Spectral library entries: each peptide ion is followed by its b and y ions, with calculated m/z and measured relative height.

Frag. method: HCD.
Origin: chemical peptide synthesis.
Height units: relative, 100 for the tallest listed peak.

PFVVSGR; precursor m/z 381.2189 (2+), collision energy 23
175.119 [2] [y1] 232.140 [2] [y2] 245.128 [54] [b2] 319.172 [15] [y3] 332.692 [2] [y6 2+] 344.197 [17] [b3] 418.241 [47] [y4] 443.265 [2] [b4] 517.309 [100] [y5] 664.378 [46] [y6]

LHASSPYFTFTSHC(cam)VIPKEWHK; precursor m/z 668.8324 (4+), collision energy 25
147.113 [14] [y1] 251.150 [100] [b2] 284.172 [4] [y2] 297.156 [22] [b6 2+] 322.187 [24] [b3] 378.687 [6] [b7 2+] 409.219 [6] [b4] 412.724 [23] [y6 2+] 445.233 [2] [y10 3+] 452.222 [18] [b8 2+]
469.266 [2] [y7 2+] 470.251 [7] [y3] 474.243 [2] [y11 3+] 496.251 [25] [b5] 502.745 [22] [b9 2+] 507.926 [5] [y12 3+] 556.949 [15] [y13 3+] 576.280 [4] [b10 2+] 590.631 [23] [y14 3+] 593.304 [11] [b6]
598.816 [4] [y9 2+] 599.294 [7] [y4] 626.803 [4] [b11 2+] 639.654 [19] [y15 3+] 667.345 [21] [y10 2+] 670.320 [5] [b12 2+] 710.861 [26] [y11 2+] 726.359 [31] [y17 3+] 755.370 [15] [y18 3+] 756.367 [70] [b7]
761.385 [58] [y12 2+] 784.381 [6] [y19 3+] 808.060 [21] [y20 3+] 818.864 [6] [b14 2+] 824.441 [46] [y6] 834.919 [47] [y13 2+] 842.739 [6] [b21 3+] 868.398 [18] [b15 2+] 885.443 [62] [y14 2+] 903.436 [17] [b8]
924.941 [10] [b16 2+] 937.525 [4] [y7] 958.977 [23] [y15 2+] 1004.484 [6] [b9] 1040.509 [3] [y16 2+] 1089.036 [7] [y17 2+]

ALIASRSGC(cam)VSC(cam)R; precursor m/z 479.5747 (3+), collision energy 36
175.119 [28] [y1] 185.128 [20] [b2] 422.182 [10] [y3] 521.250 [5] [y4] 534.737 [22] [y9 2+] 570.256 [100] [y10 2+] 626.798 [100] [y11 2+] 738.302 [9] [y6] 825.334 [12] [y7]

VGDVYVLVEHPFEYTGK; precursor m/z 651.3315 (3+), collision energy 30
147.113 [64] [y1] 157.097 [25] [b2] 204.134 [18] [y2] 272.124 [100] [b3] 371.193 [16] [b4] 468.245 [14] [y4] 534.256 [18] [b5] 660.335 [45] [y11 2+] 709.869 [39] [y12 2+] 791.401 [85] [y13 2+]
841.409 [61] [y7] 898.449 [23] [y15 2+] 926.959 [40] [y16 2+] 978.468 [18] [y8] 1107.510 [22] [y9] 1206.579 [21] [y10] 1319.663 [27] [y11]

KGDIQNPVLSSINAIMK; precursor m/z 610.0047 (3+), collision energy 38
147.113 [28] [y1] 278.153 [15] [y2] 328.672 [5] [b6 2+] 391.237 [5] [y3] 414.235 [13] [b4] 462.274 [7] [y4] 542.293 [22] [b5] 576.317 [13] [y5] 656.336 [100] [b6] 689.401 [5] [y6]
850.456 [3] [y16 2+] 852.457 [16] [b8] 863.466 [24] [y8] 965.541 [3] [b9] 976.550 [23] [y9]

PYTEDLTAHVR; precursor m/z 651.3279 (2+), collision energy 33
175.119 [12] [y1] 261.123 [36] [b2] 274.187 [5] [y2] 348.711 [1] [y6 2+] 362.171 [13] [b3] 406.225 [1] [y7 2+] 411.246 [10] [y3] 470.746 [1] [y8 2+] 482.283 [14] [y4] 491.214 [3] [b4]
521.270 [7] [y9 2+] 583.331 [26] [y5] 602.801 [5] [y10 2+] 606.241 [8] [b5] 696.415 [36] [y6] 811.442 [37] [y7] 940.485 [33] [y8] 1028.468 [2] [b9] 1041.532 [100] [y9] 1204.596 [31] [y10]

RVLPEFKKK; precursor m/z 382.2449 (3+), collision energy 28
147.113 [7] [y1] 185.134 [1] [b3 2+] 202.155 [1] [y3 2+] 233.660 [3] [b4 2+] 256.177 [29] [b2] 275.208 [13] [y2] 275.689 [21] [y4 2+] 298.182 [1] [b5 2+] 369.261 [100] [b3] 388.737 [12] [y6 2+]
403.303 [10] [y3] 445.279 [1] [y7 2+] 466.314 [1] [b4] 499.811 [4] [b8 2+] 550.371 [21] [y4] 595.356 [36] [b5] 679.414 [10] [y5] 742.425 [6] [b6] 776.466 [7] [y6] 870.520 [5] [b7]
889.551 [1] [y7]